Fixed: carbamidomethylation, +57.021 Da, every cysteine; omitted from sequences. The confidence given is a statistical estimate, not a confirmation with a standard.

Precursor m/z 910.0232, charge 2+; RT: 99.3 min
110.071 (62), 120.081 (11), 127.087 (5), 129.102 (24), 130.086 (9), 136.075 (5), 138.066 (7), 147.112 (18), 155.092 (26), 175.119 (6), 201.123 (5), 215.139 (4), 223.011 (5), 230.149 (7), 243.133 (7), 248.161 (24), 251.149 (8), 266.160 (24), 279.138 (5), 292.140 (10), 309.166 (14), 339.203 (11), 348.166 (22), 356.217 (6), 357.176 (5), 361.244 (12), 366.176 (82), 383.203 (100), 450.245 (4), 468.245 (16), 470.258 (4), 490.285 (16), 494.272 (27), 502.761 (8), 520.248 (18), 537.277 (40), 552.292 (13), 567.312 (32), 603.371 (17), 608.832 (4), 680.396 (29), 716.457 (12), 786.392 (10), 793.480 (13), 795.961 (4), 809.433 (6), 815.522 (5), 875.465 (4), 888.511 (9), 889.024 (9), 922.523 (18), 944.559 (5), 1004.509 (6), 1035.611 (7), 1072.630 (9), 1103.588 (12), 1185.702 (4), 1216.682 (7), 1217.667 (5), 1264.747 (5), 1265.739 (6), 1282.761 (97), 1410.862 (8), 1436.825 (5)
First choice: (+43.01)-DLHKPIQEVIIELTK 0.55; else DLHK(+43.01)PIQEVIIELTK 0.45
Protein: All-trans-retinol dehydrogenase [NAD(+)] ADH4 (ADH4, P08319) | Protein positions: 251-265
Explained peaks for the leading candidate: 110.07 is imm. H | 129.10 is y1-18 | 130.09 is y1-17 | 147.11 is y1 | 215.14 is int(LT) | 230.15 is y2-18 | 243.13 is int(IE) | 248.16 is y2 | 251.15 is int(LH) | 266.16 is int(HK) | 339.20 is int(PIQ) | 356.22 is int(IIE) | 357.18 is int(QEV) | 361.24 is y3 | 468.25 is int(PIQE) | 470.26 is int(IQEV) | 490.29 is y4 | 502.76 is b8^2 | 520.25 is b4-17 | 537.28 is b4 | 552.29 is b9^2 | 567.31 is int(PIQEV) | 603.37 is y5 | 608.83 is b10^2 | 680.40 is int(PIQEVI) | 716.46 is y6 | 815.52 is y7 | 875.47 is b7 | 944.56 is y8 | 1004.51 is b8 | 1072.63 is y9 | 1103.59 is b9 | 1185.70 is y10 | 1216.68 is b10 | 1264.75 is y11-18 | 1265.74 is y11-17 | 1282.76 is y11 | 1410.86 is y12

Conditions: Source organism: Homo sapiens. Recorded for this sample: material: liver tissue; method: LC-MS/MS, Q Exactive HF. The proteins had been digested by trypsin. Tandem mass spectra were obtained by HCD.